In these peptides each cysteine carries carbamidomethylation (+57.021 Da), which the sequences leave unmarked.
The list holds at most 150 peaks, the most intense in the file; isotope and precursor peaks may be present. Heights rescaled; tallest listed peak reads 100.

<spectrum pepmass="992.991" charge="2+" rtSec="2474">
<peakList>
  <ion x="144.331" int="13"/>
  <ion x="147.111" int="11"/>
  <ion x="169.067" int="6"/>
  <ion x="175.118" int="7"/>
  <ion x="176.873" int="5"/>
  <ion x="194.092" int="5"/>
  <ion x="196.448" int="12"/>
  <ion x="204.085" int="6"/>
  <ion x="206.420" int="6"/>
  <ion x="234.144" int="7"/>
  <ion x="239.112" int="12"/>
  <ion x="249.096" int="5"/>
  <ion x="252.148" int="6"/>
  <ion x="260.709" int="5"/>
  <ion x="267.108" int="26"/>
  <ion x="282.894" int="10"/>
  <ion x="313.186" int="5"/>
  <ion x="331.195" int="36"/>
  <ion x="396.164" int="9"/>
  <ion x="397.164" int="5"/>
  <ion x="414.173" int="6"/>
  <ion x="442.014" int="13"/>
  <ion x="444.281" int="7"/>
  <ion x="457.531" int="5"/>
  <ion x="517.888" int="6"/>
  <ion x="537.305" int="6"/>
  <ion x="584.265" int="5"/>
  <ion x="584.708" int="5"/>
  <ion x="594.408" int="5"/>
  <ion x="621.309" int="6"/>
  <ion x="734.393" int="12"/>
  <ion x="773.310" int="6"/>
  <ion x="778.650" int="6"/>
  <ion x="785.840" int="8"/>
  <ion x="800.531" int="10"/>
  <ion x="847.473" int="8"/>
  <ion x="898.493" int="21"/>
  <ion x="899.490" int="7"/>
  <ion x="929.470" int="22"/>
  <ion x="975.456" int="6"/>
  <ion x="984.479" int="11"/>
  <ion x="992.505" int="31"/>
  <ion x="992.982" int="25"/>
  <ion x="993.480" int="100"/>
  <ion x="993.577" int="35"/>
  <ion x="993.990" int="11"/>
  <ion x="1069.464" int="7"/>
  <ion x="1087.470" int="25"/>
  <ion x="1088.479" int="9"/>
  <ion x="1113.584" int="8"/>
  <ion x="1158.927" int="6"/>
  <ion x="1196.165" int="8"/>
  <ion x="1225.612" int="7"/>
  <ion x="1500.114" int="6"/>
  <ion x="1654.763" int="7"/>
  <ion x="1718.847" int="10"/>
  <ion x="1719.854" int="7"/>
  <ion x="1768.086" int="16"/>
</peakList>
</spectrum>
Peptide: HEFGSQSVSQPQQTLPSK
Conf.: 99%
Lower-ranked matches: none
Modified residues: none
Formula: C85H133N25O30
From protein: Poly [ADP-ribose] polymerase (parp14rs1, A0A671VZ19)
Location: 958-975
Protein's organism: Sparus aurata
Measured neutral mass: 1983.967 Da
Fragment ions: {"147.111": "y1", "234.144": "y2", "239.112": "a2", "249.096": "b2-H2O", "267.108": "b2", "313.186": "y3-H2O", "331.195": "y3", "396.164": "b3-H2O", "397.164": "b3-H2O M+1", "414.173": "b3", "444.281": "y4", "773.310": "b7", "898.493": "y8", "899.490": "y8 M+1", "984.479": "parent-NH3++", "992.982": "parent++", "1069.464": "b10-H2O", "1087.470": "b10", "1088.479": "b10 M+1", "1113.584": "y10", "1654.763": "b15", "1718.847": "y16", "1719.854": "y16 M+1"}

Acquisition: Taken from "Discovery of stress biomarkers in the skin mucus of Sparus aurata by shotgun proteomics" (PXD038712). The sample was obtained from Sparus aurata. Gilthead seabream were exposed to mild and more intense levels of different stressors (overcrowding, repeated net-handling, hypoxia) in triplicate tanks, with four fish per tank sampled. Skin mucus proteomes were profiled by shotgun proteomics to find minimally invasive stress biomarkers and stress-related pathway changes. Conditions of this sample: material: skin mucus; treatment: hypoxia. Proteins were cut into peptides with trypsin. Note that the instrument was Q Exactive.